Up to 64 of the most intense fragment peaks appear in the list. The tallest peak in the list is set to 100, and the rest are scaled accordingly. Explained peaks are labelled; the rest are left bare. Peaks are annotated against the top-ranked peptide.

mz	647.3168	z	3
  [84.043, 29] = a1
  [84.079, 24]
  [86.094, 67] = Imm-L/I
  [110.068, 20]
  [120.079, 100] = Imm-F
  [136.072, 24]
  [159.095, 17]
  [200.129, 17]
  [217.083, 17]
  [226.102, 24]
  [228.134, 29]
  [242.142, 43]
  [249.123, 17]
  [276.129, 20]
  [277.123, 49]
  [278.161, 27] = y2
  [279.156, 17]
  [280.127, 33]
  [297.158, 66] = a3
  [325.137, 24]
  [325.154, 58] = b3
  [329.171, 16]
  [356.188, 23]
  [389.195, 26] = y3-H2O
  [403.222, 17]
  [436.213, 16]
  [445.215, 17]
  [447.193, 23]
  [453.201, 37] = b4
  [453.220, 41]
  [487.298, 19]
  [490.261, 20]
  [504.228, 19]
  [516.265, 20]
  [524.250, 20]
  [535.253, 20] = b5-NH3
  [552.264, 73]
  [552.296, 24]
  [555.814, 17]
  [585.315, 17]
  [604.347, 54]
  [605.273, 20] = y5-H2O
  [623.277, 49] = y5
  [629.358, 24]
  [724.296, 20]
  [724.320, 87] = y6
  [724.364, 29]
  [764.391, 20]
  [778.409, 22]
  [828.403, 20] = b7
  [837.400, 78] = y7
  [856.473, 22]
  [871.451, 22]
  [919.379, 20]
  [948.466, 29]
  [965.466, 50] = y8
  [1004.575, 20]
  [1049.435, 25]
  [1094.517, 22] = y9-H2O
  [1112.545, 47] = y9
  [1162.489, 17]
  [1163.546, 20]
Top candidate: (-17.03)-QNVQVFEFQLTSEEMK
Certainty: fairly confident, 90%
Chemical formula: C86H130N20O29S
Calculated monoisotopic mass: 1938.9033 Da
Mass error: +13.0 ppm
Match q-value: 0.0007

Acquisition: The analysed material came from Homo sapiens. Digestion protease: trypsin. Acquisition instrument: TripleTOF 5600.